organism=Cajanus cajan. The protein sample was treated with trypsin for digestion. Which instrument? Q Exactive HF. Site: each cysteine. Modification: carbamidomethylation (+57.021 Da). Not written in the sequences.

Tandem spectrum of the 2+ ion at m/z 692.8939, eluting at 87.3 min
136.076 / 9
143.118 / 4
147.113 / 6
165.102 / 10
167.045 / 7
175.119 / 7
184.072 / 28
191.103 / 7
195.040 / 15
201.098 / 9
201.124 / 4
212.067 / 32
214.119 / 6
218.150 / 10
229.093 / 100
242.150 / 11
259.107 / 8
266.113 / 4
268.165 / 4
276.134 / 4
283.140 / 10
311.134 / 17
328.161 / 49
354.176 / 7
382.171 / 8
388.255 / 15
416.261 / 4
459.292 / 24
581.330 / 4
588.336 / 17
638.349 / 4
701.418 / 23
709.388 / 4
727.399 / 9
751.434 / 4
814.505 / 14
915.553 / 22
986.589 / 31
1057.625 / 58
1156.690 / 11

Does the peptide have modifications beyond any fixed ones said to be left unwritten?
No.

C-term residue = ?
Lysine (K).

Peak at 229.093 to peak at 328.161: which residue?
Spacing 99.068 -> valine (V), residue mass 99.068.

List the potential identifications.
  NNVAATLLEAGLAK: 0.99

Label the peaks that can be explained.
229.093 [b2], 1057.625 [y11], 328.161 [b3], 212.067 [b2-NH3], 986.589 [y10], 459.292 [y5], 701.418 [y7], 915.553 [y9], 311.134 [b3-NH3], 588.336 [y6], 388.255 [y4], 814.505 [y8], 1156.690 [y12], 242.150 [int VAA], 218.150 [y2], 201.098 [a2], 382.171 [b4-NH3], 214.119 [int NV], 147.113 [y1], 201.124 [y2-NH3]

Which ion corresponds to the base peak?
m/z 229.093 = b2; the first 2 residues (NN), charge 1+.